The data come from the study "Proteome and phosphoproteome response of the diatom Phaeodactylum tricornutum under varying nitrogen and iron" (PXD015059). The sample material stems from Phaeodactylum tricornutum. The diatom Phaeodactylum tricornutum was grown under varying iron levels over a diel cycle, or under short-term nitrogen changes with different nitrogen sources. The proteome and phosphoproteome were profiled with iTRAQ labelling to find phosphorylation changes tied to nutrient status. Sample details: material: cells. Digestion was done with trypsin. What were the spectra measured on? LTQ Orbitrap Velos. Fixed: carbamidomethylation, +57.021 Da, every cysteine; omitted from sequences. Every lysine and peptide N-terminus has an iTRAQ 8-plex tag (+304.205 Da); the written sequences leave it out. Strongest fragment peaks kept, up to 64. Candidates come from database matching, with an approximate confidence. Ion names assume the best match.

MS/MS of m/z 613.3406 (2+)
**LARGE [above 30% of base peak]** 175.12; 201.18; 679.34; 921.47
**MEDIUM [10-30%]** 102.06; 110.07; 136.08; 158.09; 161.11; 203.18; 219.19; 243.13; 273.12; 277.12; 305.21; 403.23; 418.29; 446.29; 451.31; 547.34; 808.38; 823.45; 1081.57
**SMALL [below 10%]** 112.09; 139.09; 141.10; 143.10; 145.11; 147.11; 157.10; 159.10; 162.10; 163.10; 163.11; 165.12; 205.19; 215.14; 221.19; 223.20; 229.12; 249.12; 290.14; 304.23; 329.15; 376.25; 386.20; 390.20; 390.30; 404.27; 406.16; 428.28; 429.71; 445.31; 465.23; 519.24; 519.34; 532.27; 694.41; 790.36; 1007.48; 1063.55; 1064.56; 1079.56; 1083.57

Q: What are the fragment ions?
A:
175.12 y1
290.14 y2
403.23 y3
532.27 y4
679.34 y5
808.38 y6
418.29 b1
547.34 b2
694.41 b3
823.45 b4
158.09 y1-NH3
273.12 y2-NH3
386.20 y3-NH3
390.30 a1
519.34 a2
215.14 internal-EL-CO
229.12 internal-LD
243.13 internal-EL
249.12 internal-EF-CO
277.12 internal-EF
390.20 internal-FEL
406.16 internal-EFE
519.24 internal-EFEL
102.06 E immonium
112.09 R-NH3 immonium
305.21 cleaved tag

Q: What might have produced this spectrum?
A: LEFELDR
Estimated confidence: high

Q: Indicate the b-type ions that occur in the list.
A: b1, b2, b3 and b4.

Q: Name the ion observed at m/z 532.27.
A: m/z 532.27 is identified as y4, representing the last 4 residues (ELDR), charge 1+.